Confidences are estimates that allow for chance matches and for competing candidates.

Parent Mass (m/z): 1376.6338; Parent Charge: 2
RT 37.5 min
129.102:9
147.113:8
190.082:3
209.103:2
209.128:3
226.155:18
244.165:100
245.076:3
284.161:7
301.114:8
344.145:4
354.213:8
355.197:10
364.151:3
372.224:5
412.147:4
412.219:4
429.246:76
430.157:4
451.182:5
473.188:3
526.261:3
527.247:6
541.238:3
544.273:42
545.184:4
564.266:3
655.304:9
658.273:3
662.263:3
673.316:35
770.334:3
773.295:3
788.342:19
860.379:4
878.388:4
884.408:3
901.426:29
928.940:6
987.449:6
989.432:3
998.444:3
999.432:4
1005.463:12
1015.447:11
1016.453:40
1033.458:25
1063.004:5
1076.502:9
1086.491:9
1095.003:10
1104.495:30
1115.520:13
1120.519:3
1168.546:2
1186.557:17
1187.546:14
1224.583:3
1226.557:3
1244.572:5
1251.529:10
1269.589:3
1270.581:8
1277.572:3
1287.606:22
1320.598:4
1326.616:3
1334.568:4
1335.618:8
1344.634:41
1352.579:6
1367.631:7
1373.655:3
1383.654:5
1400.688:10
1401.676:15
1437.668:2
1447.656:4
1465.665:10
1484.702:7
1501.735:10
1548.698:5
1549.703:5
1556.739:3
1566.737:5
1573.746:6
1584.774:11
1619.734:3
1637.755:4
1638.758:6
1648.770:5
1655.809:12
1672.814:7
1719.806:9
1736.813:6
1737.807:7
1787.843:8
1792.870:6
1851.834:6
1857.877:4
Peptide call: ISTFDSGSTHAM(+15.99)TLTAVDLDEN(+0.98)GQPK (confidence 0.99)
Modified residues: oxidation on M12 and deamidation on N22; Formula: C115H182N30O46S; Monoisotopic mass: 2751.2545 Da; Share of listed intensity explained: 88%; Backbone bonds with an ion: 18 of 25
Annotation:
mz,ion
147.113,y1
244.165,y2
372.224,y3
429.246,y4
544.273,y5
673.316,y6
788.342,y7
901.426,y8
1016.453,y9
1115.520,y10
1186.557,y11
1287.606,y12
1400.688,y13
1501.735,y14
1648.770,y15
1719.806,y16
928.940,y17^2
1095.003,y21^2
564.266,b5
1033.458,b10
1104.495,b11
1251.529,b12
1352.579,b13
1465.665,b14
1637.755,b16
1736.813,b17
1851.834,b18
129.102,y1-18
226.155,y2-18
354.213,y3-18
355.197,y3-17
412.219,y4-17
527.247,y5-17
655.304,y6-18
770.334,y7-18
998.444,y9-18
999.432,y9-17
1168.546,y11-18
1269.589,y12-18
1270.581,y12-17
1383.654,y13-17
1484.702,y14-17
1584.774,y15-64
1655.809,y16-64
1792.870,y17-64
1063.004,y21-64^2
284.161,b3-18
878.388,b9-18
1015.447,b10-18
1086.491,b11-18
1334.568,b13-18
1447.656,b14-18
1548.698,b15-18
1573.746,b16-64
1619.734,b16-18
1672.814,b17-64
1787.843,b18-64
1005.463,a10
1076.502,a11
1437.668,a14
1344.634,precursor-64^2
1367.631,precursor-18^2
209.103,internal HA
245.076,internal DE
301.114,internal N(+0.98)GQ
344.145,internal DLD
364.151,internal TFD
430.157,internal EN(+0.98)GQ
451.182,internal STFD
473.188,internal DLDE
1549.703,b15-18+i
1638.758,b16+i
1737.807,b17+i

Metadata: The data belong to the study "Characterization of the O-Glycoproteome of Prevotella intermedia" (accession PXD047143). The sample was prepared from Prevotella intermedia ATCC 25611 = DSM 20706. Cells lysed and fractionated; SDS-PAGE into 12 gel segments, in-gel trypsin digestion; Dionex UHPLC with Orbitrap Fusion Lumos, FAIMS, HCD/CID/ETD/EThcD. The sample: strain: ATCC 25611. Proteins were cut into peptides with trypsin. Source instrument: Orbitrap Fusion Lumos.